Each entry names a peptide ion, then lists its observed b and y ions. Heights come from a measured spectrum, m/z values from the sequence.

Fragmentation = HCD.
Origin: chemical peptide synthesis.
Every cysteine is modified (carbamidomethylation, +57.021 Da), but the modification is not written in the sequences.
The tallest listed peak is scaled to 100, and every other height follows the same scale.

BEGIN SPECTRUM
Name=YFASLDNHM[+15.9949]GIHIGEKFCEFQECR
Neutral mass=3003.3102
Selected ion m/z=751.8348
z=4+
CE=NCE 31
175.119 25 "y1"
311.139 100 "b2"
335.150 38 "y2"
382.176 22 "b3"
464.192 17 "y3"
580.592 7 "y13^3"
592.251 21 "y4"
637.294 5 "y15^3"
652.282 18 "y9^2"
731.992 14 "y17^3"
739.319 32 "y5"
745.314 22 "y11^2"
758.356 5 "b13^2"
770.007 15 "y18^3"
801.856 33 "y12^2"
808.349 13 "y19^3"
846.044 8 "y20^3"
868.362 30 "y6"
870.385 31 "y13^2"
875.054 26 "y21^3"
898.733 61 "y22^3"
915.436 5 "b16^2"
947.756 8 "y23^3"
948.421 21 "b8"
955.438 30 "y15^2"
1028.392 40 "y7"
1097.485 8 "y17^2"
1154.506 7 "y18^2"
1175.461 41 "y8"
1303.556 10 "y9"
1432.598 6 "y10"
1489.620 17 "y11"
END SPECTRUM

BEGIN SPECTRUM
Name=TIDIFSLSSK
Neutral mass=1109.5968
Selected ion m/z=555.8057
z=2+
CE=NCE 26
147.113 1 "y1"
215.139 39 "b2"
234.145 2 "y2"
321.177 5 "y3"
330.166 24 "b3"
391.226 1 "y7^2"
434.261 2 "y4"
443.250 3 "b4"
448.740 1 "y8^2"
505.282 1 "y9^2"
521.293 9 "y5"
590.318 1 "b5"
668.361 24 "y6"
677.350 1 "b6"
781.445 12 "y7"
896.472 100 "y8"
1009.556 2 "y9"
END SPECTRUM

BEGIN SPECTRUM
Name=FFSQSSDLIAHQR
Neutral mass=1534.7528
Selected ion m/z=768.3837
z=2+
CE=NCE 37
175.119 21 "y1"
295.144 43 "b2"
303.178 24 "y2"
382.176 10 "b3"
426.738 2 "y7^2"
440.236 33 "y3"
470.254 2 "y8^2"
511.274 76 "y4"
513.770 4 "y9^2"
621.315 4 "y11^2"
624.358 43 "y5"
737.442 68 "y6"
852.469 31 "y7"
939.501 54 "y8"
1026.533 100 "y9"
1154.591 20 "y10"
1241.623 79 "y11"
1388.692 4 "y12"
END SPECTRUM

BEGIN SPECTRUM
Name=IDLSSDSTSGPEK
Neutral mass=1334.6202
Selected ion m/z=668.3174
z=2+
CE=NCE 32
147.113 24 "y1"
229.118 80 "b2"
342.202 14 "b3"
373.208 18 "y3"
429.234 6 "b4"
430.230 18 "y4"
517.262 18 "y5"
618.309 11 "y6"
705.341 24 "y7"
819.373 6 "b8"
820.368 26 "y8"
907.400 72 "y9"
994.432 100 "y10"
1107.516 37 "y11"
1222.543 33 "y12"
END SPECTRUM

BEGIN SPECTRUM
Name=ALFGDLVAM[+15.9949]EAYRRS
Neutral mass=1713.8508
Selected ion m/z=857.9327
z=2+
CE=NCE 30
185.128 37 "b2"
262.151 9 "y2"
332.197 7 "b3"
504.245 16 "b5"
606.314 100 "y10^2"
617.329 15 "b6"
652.353 19 "y5"
663.827 5 "y11^2"
692.338 7 "y12^2"
716.398 12 "b7"
765.872 13 "y13^2"
787.435 6 "b8"
805.411 36 "b14^2"
822.414 4 "y14^2"
999.468 6 "y8"
END SPECTRUM

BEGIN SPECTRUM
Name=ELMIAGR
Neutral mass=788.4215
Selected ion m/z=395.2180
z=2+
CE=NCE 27
175.119 7 "y1"
208.634 3 "y4^2"
232.140 19 "y2"
243.134 18 "b2"
274.155 6 "y5^2"
303.178 100 "y3"
374.174 3 "b3"
416.262 73 "y4"
547.302 81 "y5"
660.386 3 "y6"
END SPECTRUM

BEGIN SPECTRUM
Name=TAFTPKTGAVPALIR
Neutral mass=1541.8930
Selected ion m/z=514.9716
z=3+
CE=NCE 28
173.092 21 "b2"
175.119 4 "y1"
285.192 79 "y5^2"
288.203 2 "y2"
320.160 4 "b3"
334.726 1 "y6^2"
374.205 1 "b7^2"
401.287 9 "y3"
402.716 1 "b8^2"
421.208 4 "b4"
438.235 2 "b9^2"
472.324 14 "y4"
487.769 1 "b10^2"
513.327 3 "y10^2"
518.261 1 "b5"
561.853 33 "y11^2"
569.377 100 "y5"
612.377 13 "y12^2"
628.356 1 "b13^2"
646.356 1 "b6"
668.445 2 "y6"
685.911 24 "y13^2"
721.430 4 "y14^2"
739.482 1 "y7"
747.404 1 "b7"
796.504 4 "y8"
804.425 2 "b8"
875.462 27 "b9"
897.552 7 "y9"
974.531 7 "b10"
1025.647 1 "y10"
1122.699 1 "y11"
END SPECTRUM

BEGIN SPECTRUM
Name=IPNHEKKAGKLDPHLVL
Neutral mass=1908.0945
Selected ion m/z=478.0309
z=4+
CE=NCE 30
132.102 16 "y1"
211.144 3 "b2"
231.170 14 "y2"
344.254 1 "y3"
360.195 1 "b6^2"
424.243 3 "b7^2"
440.278 1 "y12^3"
444.586 3 "b12^3"
459.761 1 "b8^2"
462.246 1 "b4"
522.623 100 "b14^3"
528.979 1 "y14^3"
552.320 3 "b10^2"
560.318 35 "b15^3"
566.993 4 "y15^3"
578.366 19 "y5"
591.289 2 "b5"
593.341 11 "b16^3"
595.866 1 "y11^2"
599.344 40 "y16^3"
659.914 1 "y12^2"
666.375 11 "b12^2"
714.902 1 "b13^2"
719.383 3 "b6"
783.431 15 "b14^2"
792.965 3 "y14^2"
847.478 1 "b7"
END SPECTRUM

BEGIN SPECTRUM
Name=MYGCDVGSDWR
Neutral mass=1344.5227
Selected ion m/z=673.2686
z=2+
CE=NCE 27
175.119 7 "y1"
295.111 25 "b2"
352.133 10 "b3"
361.198 41 "y2"
476.225 4 "y3"
497.706 2 "y8^2"
512.163 3 "b4"
526.217 3 "y9^2"
563.257 5 "y4"
607.748 14 "y10^2"
620.279 55 "y5"
627.190 5 "b5"
719.347 23 "y6"
726.259 5 "b6"
834.374 29 "y7"
985.339 3 "b9"
994.405 15 "y8"
1051.426 100 "y9"
1214.490 14 "y10"
END SPECTRUM

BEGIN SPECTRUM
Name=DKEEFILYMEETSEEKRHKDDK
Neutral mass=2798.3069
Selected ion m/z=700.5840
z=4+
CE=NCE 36
147.113 100 "y1"
189.087 9 "y3^2"
244.129 26 "b2"
262.140 41 "y2"
373.172 17 "b3"
377.167 27 "y3"
501.246 5 "y12^3"
502.214 19 "b4"
505.262 9 "y4"
528.283 8 "y8^2"
636.321 26 "y10^2"
642.321 17 "y5"
649.283 52 "b5"
686.844 45 "y11^2"
751.366 57 "y12^2"
762.367 73 "b6"
808.363 15 "b13^2"
815.887 91 "y13^2"
872.885 20 "b14^2"
875.451 50 "b7"
881.407 74 "y14^2"
962.939 45 "y15^2"
1019.481 13 "y16^2"
1038.514 18 "b8"
END SPECTRUM

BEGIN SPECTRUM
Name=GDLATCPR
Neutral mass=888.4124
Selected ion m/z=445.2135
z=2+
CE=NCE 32
173.056 7 "b2"
175.119 4 "y1"
267.129 2 "y4^2"
272.172 15 "y2"
286.140 21 "b3"
302.647 1 "y5^2"
357.177 2 "b4"
359.189 1 "y6^2"
432.202 18 "y3"
458.225 1 "b5"
533.250 100 "y4"
604.287 97 "y5"
717.371 14 "y6"
END SPECTRUM

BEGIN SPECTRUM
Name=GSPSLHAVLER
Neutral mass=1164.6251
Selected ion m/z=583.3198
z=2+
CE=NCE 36
145.061 6 "b2"
175.119 29 "y1"
242.114 2 "b3"
304.162 6 "y2"
329.146 6 "b4"
362.709 58 "y6^2"
417.246 14 "y3"
419.251 12 "y7^2"
442.230 2 "b5"
462.767 15 "y8^2"
511.293 66 "y9^2"
516.314 32 "y4"
554.809 6 "y10^2"
579.289 4 "b6"
587.351 95 "y5"
650.326 3 "b7"
724.410 100 "y6"
749.394 2 "b8"
837.494 24 "y7"
862.478 1 "b9"
924.526 34 "y8"
991.521 1 "b10"
1021.579 15 "y9"
END SPECTRUM

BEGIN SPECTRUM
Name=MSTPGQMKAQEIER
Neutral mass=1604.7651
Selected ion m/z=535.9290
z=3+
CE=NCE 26
175.119 2 "y1"
219.080 6 "b2"
304.162 1 "y2"
320.127 2 "b3"
417.246 1 "y3"
437.243 1 "y7^2"
502.763 2 "y8^2"
546.288 2 "y4"
566.793 4 "y9^2"
595.303 13 "y10^2"
643.830 100 "y11^2"
674.347 3 "y5"
694.354 27 "y12^2"
737.870 36 "y13^2"
745.384 5 "y6"
873.479 2 "y7"
1004.519 2 "y8"
END SPECTRUM

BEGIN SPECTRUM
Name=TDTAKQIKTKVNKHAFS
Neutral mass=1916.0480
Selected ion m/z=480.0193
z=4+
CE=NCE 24
106.050 9 "y1"
217.082 24 "b2"
253.118 5 "y2"
318.130 2 "b3"
401.714 2 "y7^2"
465.761 2 "y8^2"
510.303 5 "y13^3"
516.285 3 "y9^2"
531.974 3 "b14^3"
533.982 14 "y14^3"
555.653 12 "b15^3"
567.665 100 "y15^3"
580.333 4 "y10^2"
589.309 4 "y5"
604.676 17 "b16^3"
606.007 34 "y16^3"
636.875 2 "y11^2"
END SPECTRUM